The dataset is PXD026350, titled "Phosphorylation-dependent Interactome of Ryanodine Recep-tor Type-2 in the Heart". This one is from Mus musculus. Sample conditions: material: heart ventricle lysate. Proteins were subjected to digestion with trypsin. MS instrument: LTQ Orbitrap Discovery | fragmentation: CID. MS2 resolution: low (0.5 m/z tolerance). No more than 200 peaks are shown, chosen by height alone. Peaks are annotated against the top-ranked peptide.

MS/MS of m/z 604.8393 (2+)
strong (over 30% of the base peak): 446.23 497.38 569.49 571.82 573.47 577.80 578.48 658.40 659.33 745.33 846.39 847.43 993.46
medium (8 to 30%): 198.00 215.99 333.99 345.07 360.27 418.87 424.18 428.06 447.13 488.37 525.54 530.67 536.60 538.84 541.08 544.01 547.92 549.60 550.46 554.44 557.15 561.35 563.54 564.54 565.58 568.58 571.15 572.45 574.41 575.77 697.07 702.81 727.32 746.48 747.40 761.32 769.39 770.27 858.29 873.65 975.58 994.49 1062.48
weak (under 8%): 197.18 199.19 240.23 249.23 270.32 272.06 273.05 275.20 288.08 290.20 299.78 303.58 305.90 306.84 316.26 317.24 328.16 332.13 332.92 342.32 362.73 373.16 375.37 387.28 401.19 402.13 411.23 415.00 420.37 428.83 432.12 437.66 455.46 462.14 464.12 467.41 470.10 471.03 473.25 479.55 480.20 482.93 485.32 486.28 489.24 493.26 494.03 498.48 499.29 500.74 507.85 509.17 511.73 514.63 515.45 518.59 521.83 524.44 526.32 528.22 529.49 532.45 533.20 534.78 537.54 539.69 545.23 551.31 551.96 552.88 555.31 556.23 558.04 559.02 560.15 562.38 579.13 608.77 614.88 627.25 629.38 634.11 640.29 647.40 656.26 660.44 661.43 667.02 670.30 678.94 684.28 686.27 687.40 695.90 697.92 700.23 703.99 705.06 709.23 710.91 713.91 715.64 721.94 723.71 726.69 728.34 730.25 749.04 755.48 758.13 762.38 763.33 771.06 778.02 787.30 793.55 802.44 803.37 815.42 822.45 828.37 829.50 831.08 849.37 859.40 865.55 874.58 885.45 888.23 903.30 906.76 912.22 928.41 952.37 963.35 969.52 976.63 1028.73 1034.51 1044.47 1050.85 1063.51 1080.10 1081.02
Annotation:
198.00,b(2)-H2O
215.99,b(2)
345.07,b(3)-H2O
360.27,y(4)
446.23,b(4)-H2O
447.13,b(4)-H2O isotope
464.12,b(4)
488.37,y(5)
489.24,y(5) isotope
497.38,y(10)++
533.20,b(5)-H2O
547.92,y(11)++
658.40,y(7)
659.33,y(7) isotope
745.33,y(8)
746.48,y(8) isotope
846.39,y(9)
847.43,y(9) isotope
849.37,b(8)
963.35,b(10)
975.58,y(10)-H2O
976.63,y(10)-H2O isotope
993.46,y(10)
994.49,y(10) isotope
1062.48,b(11)
1063.51,b(11) isotope
Leading candidate: (+57.02)-GTFTSGLKGGVK (confidence 65%)
Measured neutral mass: 1207.664 Da